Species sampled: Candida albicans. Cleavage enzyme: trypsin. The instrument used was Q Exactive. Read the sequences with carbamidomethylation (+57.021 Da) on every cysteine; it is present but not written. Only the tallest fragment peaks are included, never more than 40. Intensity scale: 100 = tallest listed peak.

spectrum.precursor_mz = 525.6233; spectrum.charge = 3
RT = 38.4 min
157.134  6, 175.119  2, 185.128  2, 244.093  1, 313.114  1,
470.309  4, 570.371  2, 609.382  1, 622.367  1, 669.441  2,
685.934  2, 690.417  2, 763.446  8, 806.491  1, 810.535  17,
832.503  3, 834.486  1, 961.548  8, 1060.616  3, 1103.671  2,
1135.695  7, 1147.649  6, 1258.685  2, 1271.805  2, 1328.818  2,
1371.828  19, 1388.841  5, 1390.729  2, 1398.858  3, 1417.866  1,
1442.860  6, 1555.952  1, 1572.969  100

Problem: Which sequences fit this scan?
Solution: AIDQSVEYVRPLGK
Conf.: 0.99
Next best: none

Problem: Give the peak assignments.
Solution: 570.371 y5 | 669.441 y6 | 832.503 y7 | 961.548 y8 | 1060.616 y9 | 1147.649 y10 | 1390.729 y12 | 185.128 b2 | 1258.685 y11-NH3 | 157.134 a2
Likely interfering peptide: IAPRPIDALRPVVR, charge 3, m/z 524.99; its peaks: 175.119 y1 | 470.309 y4 | 763.446 b7 | 810.535 y7 | 834.486 b8 | 1103.671 b10 | 1135.695 y10 | 1388.841 y12 | 1398.858 b13